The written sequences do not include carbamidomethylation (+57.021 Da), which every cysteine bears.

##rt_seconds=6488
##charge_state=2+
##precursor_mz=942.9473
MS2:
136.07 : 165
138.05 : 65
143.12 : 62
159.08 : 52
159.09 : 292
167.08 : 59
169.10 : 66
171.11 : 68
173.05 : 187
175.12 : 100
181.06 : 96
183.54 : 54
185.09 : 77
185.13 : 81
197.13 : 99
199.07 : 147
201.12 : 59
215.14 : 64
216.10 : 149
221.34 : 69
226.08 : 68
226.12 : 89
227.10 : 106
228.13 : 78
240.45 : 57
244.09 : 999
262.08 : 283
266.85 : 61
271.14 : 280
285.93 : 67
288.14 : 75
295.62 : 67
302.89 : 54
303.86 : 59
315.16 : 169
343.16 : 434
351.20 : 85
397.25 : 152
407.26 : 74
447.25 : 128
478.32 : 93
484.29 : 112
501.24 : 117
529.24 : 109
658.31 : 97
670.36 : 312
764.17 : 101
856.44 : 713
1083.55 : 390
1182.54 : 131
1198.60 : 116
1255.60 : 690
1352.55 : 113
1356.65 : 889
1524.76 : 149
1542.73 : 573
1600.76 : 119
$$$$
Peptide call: N[Deamidated]GAVWTGDNIGEWSHLK
ID confidence: very likely
Mods: deamidation on N1; Calculated monoisotopic mass: 1883.8802 Da; Precursor mass error: -0.1 ppm; Share of listed intensity explained: 58%; Taxon: Mytilus edulis; Precursor neutral mass: 1883.880 Da; Stretches of unproven order: N1-G2, G7-D8, N9-E12, H15-K17
Fragment ions: 397.25 is y3 +HLK; 484.29 is y4 +S; 670.36 is y5 +W; 1083.55 is y9; 1255.60 is y11 +GD; 1356.65 is y12 +T; 1542.73 is y13 +W; 173.05 is b2 +N[Deamidated]G; 244.09 is b3 +A; 343.16 is b4 +V; 529.24 is b5 +W; 226.08 is b3-H2O; 216.10 is a3; 315.16 is a4; 501.24 is a5; 143.12 is AV-CO internal; 171.11 is AV internal; 228.13 is NI internal; 288.14 is WT internal; 159.09 is Imm-W

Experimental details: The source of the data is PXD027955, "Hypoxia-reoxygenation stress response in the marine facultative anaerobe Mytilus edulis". The sample under study is from Mytilus edulis. Conditions of this sample: material: digestive gland mitochondria; extract: phosphoprotein enrichment; treatment: hypoxia-reoxygenation (10 min anoxia, 15 min reoxygenation). The digesting enzyme was trypsin. MS used: Q Exactive.